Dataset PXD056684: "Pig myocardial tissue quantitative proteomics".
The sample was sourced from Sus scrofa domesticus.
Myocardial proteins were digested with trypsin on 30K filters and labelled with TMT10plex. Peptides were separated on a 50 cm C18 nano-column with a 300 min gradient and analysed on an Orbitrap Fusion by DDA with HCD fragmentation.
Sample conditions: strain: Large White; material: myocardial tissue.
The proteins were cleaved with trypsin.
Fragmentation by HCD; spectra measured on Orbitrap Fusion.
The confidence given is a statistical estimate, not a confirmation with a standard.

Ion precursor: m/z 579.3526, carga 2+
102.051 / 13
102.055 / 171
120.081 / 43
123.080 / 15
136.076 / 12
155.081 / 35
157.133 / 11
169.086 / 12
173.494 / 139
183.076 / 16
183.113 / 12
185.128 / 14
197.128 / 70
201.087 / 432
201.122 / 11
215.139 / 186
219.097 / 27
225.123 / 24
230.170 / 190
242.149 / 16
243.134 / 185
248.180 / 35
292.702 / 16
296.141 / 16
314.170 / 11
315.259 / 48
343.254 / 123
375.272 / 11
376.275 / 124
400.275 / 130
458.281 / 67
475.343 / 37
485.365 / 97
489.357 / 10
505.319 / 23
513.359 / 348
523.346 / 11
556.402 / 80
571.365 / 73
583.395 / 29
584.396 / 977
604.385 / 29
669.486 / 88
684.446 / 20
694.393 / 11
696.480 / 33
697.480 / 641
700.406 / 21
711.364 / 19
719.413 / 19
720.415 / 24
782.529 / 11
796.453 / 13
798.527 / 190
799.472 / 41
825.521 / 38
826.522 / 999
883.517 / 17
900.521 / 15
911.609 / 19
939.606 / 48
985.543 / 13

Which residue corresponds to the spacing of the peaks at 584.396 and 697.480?
The gap amounts to 113.084; the matching residue is leucine or isoleucine (L/I) at residue mass 113.084.

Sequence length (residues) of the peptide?
Residue count: 9.

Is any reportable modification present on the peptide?
Yes (a TMT 6/10/11-plex tag on the N-terminus).

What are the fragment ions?
102.06 is immonium E | 157.13 is int. LA-CO | 185.13 is int. LA | 201.09 is y2-H2O | 215.14 is int. LE-CO | 219.10 is y2 | 225.12 is int. LE-H2O | 230.17 is intact tag | 242.15 is int. GLA | 243.13 is int. LE | 314.17 is y3-H2O | 315.26 is a1 | 343.25 is b1 | 400.28 is b2 | 485.37 is a3 | 513.36 is b3 | 556.40 is a4 | 584.40 is b4 | 669.49 is a5 | 697.48 is b5 | 798.53 is a6 | 826.52 is b6 | 911.61 is a7 | 939.61 is b7

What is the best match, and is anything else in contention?
1. [TMT6plex]-LGLALELEA (prob. 99%)

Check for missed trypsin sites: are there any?
No, none.

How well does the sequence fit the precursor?
Calculation gives m/z 579.3526, hence an error of 0.0 ppm.